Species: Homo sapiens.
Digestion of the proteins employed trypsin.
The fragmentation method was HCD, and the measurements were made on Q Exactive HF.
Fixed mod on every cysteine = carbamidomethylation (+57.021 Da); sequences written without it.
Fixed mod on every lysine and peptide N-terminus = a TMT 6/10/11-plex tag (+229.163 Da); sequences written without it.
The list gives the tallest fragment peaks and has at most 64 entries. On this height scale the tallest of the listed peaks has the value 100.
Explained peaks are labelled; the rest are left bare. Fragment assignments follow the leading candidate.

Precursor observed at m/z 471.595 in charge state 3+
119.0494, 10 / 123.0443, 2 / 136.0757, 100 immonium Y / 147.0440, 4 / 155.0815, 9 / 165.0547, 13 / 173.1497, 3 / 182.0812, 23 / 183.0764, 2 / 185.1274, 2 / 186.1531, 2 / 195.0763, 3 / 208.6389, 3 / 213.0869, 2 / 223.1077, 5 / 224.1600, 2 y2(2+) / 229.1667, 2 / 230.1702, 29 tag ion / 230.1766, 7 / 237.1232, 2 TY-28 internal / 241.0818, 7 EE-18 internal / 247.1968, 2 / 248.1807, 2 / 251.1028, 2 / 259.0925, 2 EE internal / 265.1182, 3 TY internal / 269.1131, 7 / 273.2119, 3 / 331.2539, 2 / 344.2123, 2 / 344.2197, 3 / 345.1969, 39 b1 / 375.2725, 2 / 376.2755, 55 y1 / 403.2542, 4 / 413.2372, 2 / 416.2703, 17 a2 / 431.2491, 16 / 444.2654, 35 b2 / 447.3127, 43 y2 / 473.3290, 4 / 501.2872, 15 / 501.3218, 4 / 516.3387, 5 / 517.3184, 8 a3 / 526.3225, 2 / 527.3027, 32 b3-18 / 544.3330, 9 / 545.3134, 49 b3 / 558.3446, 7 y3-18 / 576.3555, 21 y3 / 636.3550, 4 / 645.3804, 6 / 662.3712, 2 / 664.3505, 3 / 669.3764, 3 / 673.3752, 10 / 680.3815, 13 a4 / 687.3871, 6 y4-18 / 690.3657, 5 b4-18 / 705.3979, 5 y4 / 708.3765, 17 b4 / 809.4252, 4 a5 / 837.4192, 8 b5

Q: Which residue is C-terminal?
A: Residue: lysine (K).

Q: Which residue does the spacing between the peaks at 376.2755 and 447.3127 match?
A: Gap: 71.0372 | Match: alanine (A) | Residue mass: 71.0371

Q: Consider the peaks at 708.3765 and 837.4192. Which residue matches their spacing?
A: The peaks are 129.0427 apart, matching glutamate (E) with residue mass 129.0426.

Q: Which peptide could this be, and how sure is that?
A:
#1 DVTYEEAK (0.99)

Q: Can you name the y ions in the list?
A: y1, y2, y3 and y4.